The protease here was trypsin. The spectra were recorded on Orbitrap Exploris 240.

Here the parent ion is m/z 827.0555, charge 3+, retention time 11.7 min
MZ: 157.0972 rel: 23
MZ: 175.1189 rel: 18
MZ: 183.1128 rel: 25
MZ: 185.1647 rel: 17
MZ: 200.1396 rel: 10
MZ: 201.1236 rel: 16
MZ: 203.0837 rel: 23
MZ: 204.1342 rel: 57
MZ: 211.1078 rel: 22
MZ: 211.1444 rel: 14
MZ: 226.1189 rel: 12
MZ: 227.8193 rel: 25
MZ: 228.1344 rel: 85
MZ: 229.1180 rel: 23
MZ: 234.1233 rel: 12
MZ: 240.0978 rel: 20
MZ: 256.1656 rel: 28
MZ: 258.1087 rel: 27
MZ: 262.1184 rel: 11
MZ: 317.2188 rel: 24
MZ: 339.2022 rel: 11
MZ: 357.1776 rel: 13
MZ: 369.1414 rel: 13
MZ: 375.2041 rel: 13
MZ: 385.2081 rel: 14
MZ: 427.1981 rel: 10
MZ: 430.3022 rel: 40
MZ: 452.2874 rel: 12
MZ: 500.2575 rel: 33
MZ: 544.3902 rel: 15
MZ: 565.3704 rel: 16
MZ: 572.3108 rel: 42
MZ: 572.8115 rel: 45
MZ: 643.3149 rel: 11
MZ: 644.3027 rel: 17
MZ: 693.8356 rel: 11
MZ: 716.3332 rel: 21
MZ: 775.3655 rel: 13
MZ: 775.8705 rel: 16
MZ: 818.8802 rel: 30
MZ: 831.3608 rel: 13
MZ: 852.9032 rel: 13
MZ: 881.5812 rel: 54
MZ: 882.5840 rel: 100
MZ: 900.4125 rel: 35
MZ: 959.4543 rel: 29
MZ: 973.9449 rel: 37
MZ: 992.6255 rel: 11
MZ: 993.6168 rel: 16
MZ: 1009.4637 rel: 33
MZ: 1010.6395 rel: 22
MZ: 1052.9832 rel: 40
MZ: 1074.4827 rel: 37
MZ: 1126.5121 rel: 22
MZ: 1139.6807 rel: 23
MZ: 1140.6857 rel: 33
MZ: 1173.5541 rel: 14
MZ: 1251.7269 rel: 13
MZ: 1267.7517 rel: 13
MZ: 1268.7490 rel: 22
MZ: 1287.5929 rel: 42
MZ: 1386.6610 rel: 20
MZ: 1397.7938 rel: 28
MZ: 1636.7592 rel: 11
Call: LNFSAFYSYVNVDKDTDSTHR
Match confidence: 99%
Other contenders: none found
Modifications: none | Elemental formula: C110H159N29O37 | Mass error: -0.2 ppm | Backbone bonds with an ion: 16 of 20 | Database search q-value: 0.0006 | Protein: Major outer membrane protein (cmp, J9PEU7) | Position in protein: 385-405 | Observed mass: 2478.145 Da | Residues the ladder does not order: L1-N2, T16-D17, S18-H20
Peak assignments: 175.1189: y1, 500.2575: y4, 716.3332: y6, 831.3608: y7, 959.4543: y8, 1074.4827: y9, 1173.5541: y10, 1287.5929: y11, 644.3027: y11^2, 1386.6610: y12, 693.8356: y12^2, 775.3655: y13^2, 1636.7592: y14, 818.8802: y14^2, 900.4125: y15^2, 973.9449: y16^2, 1009.4637: y17^2, 1052.9832: y18^2, 1126.5121: y19^2, 228.1344: b2, 375.2041: b3, 211.1078: b2-NH3, 200.1396: a2, 775.8705: y13^2 isotope
Further peaks fit a co-eluting peptide: GVVEQEQPQLILLGK [z=2] - 157.0972: b2, 204.1342: y2, 256.1656: b3, 317.2188: y3, 385.2081: b4, 430.3022: y4, 881.5812: y8